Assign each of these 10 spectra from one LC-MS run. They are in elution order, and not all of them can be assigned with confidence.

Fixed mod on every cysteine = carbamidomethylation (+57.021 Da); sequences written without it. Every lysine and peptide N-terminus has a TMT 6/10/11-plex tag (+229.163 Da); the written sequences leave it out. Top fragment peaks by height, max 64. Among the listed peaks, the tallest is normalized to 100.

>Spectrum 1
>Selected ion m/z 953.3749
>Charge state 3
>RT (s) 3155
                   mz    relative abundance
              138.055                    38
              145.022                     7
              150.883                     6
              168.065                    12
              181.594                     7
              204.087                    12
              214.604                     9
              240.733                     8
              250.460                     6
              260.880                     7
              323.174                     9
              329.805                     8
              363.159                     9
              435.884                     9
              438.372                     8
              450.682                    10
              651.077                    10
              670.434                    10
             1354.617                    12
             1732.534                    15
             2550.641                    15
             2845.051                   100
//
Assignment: not identified

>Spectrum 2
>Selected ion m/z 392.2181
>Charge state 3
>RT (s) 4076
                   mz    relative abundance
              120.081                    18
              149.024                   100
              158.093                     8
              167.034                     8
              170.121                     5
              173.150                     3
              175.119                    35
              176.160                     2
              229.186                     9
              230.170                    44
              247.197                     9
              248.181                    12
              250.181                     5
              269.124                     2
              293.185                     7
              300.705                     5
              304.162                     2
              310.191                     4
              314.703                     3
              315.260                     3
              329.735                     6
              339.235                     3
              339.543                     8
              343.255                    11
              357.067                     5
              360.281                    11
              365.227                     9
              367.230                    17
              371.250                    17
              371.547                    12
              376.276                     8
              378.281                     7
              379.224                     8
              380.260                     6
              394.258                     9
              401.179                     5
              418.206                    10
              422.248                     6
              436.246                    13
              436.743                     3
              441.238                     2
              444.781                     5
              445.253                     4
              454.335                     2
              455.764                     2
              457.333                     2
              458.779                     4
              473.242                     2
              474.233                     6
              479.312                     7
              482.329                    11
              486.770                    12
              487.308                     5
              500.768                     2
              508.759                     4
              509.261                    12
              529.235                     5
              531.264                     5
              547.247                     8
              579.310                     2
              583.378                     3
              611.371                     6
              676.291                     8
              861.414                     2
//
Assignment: LREENER
Match probability: 95%
Alternative assignments: none close
Bond coverage: 6 of 6
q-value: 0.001
Peak annotations:
230.170,whole tag
175.119,y_1
436.246,b_5++
343.255,b_1
482.329,b_2-NH3
418.206,y_3
547.247,y_4
158.093,y_1-NH3
676.291,y_5
379.224,b_4++
611.371,b_3-NH3
250.181,b_2++
401.179,y_3-NH3
529.235,y_4-H2O
314.703,b_3++
315.260,a_1
304.162,y_2
500.768,b_6++

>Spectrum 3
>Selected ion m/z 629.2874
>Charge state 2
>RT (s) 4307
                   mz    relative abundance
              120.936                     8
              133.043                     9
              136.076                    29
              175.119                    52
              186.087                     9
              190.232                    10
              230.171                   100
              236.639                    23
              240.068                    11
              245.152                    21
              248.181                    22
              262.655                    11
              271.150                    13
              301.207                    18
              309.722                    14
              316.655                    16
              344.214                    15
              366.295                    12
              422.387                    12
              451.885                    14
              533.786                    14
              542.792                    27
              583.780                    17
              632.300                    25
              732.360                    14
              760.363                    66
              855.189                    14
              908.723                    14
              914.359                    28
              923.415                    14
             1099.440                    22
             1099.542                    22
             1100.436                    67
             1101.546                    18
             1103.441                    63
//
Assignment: NQCQYCR
Match probability: 65%
Alternative assignments: none close
Peak annotations:
230.171,whole tag
760.363,b_4
175.119,y_1
136.076,Imm-Y
914.359,y_6
632.300,b_3
344.214,b_1
923.415,b_5
732.360,a_4
133.043,Imm-C(cam)

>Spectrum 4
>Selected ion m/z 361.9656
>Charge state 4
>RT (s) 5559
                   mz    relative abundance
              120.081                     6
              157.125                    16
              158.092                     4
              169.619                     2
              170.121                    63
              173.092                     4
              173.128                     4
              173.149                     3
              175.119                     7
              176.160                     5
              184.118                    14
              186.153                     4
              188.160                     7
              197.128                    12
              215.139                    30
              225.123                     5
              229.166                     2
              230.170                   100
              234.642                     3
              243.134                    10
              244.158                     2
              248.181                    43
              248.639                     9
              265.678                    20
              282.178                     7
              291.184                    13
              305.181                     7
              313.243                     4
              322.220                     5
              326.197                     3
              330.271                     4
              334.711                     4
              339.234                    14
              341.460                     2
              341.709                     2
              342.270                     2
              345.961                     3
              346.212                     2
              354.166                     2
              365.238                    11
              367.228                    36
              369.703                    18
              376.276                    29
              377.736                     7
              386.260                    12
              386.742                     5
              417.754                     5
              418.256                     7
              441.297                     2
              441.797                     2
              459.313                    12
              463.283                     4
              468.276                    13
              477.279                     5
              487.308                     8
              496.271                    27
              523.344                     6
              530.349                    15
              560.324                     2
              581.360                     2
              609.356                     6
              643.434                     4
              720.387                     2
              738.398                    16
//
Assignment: not identified

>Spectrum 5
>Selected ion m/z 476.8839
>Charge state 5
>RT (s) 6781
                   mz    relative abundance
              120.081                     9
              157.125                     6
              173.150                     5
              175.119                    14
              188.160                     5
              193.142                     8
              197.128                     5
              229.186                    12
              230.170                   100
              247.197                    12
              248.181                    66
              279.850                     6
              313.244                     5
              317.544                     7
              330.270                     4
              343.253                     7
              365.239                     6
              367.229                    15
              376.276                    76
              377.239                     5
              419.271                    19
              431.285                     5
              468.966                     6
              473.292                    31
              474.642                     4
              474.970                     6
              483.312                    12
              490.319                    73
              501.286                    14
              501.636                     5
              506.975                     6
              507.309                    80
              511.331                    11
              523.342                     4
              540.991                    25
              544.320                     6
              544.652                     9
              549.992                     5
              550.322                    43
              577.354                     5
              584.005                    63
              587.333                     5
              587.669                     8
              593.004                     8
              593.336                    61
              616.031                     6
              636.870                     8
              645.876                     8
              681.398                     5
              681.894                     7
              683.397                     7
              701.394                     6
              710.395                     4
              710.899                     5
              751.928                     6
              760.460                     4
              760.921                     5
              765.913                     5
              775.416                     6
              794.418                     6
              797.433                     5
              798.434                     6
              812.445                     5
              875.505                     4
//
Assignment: none found

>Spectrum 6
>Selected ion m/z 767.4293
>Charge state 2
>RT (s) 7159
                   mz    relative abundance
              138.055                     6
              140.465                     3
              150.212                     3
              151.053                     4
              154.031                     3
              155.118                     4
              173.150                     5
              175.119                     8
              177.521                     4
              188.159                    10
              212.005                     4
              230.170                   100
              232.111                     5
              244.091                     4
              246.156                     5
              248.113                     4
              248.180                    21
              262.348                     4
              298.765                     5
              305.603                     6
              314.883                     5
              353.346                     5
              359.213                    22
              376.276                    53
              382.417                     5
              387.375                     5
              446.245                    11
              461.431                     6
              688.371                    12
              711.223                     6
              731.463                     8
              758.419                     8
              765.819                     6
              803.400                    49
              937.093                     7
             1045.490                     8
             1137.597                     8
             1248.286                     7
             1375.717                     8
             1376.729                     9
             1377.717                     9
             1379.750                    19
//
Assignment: ESLEDQNLK
Match probability: 80%
Alternative assignments: none close
Peak annotations:
230.170,whole tag
376.276,y_1
803.400,b_5
359.213,b_1
688.371,b_4
446.245,b_2
731.463,y_4
758.419,precursor-H2O++

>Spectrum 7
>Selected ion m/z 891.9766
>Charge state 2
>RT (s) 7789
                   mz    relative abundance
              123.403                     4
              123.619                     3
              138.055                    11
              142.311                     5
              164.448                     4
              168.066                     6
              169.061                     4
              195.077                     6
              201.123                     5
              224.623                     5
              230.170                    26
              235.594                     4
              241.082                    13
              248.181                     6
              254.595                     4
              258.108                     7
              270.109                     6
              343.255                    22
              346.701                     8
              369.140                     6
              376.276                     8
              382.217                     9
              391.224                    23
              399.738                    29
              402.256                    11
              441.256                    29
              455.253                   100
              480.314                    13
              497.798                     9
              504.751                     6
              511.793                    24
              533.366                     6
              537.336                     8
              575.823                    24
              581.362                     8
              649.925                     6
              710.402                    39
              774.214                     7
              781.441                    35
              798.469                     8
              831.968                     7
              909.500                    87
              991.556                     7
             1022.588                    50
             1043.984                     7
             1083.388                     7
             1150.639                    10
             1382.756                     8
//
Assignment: no reliable match

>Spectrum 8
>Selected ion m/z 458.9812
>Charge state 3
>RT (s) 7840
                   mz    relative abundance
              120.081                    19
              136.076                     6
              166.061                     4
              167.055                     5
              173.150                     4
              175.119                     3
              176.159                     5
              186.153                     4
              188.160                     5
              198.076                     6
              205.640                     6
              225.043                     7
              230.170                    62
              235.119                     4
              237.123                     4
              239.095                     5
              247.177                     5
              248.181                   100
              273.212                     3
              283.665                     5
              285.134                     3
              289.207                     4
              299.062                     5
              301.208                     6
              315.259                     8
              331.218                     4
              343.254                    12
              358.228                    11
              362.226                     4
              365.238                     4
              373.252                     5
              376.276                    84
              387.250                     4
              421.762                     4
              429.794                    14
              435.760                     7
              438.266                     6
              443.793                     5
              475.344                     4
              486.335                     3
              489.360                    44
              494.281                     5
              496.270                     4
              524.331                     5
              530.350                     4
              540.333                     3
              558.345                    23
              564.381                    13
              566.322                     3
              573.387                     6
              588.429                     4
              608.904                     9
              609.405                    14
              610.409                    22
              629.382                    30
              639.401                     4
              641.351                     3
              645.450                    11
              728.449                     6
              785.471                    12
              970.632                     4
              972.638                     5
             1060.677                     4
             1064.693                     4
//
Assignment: no confident match

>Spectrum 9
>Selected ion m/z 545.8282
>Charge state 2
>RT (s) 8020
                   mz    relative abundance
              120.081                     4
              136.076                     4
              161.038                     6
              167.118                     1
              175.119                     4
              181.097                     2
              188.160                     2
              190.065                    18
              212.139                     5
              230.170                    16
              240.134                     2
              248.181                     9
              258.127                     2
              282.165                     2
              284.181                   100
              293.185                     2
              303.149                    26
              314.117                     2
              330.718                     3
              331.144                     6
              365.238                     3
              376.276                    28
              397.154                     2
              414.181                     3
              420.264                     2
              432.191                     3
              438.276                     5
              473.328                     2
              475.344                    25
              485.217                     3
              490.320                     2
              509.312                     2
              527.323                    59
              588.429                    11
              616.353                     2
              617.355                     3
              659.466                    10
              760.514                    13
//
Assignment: no confident match

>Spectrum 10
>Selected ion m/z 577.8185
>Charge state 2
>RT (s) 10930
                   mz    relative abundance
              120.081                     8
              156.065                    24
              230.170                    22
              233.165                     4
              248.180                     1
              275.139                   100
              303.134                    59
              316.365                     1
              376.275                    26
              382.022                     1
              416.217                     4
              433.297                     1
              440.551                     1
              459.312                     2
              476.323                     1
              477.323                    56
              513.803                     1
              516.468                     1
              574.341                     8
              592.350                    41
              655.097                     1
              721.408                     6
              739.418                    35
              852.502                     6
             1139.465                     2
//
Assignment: none found

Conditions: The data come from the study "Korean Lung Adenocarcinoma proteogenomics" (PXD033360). The sample under study is from Homo sapiens. Sample details: material: lung tissue; clinical group: never-smoker lung adenocarcinoma without EGFR or ALK alteration; extract: tryptic peptides, high-pH reversed-phase fraction, global proteome; fraction: 18. The proteins underwent trypsin digestion. The fragmentation method was HCD, and the measurements were made on Q Exactive.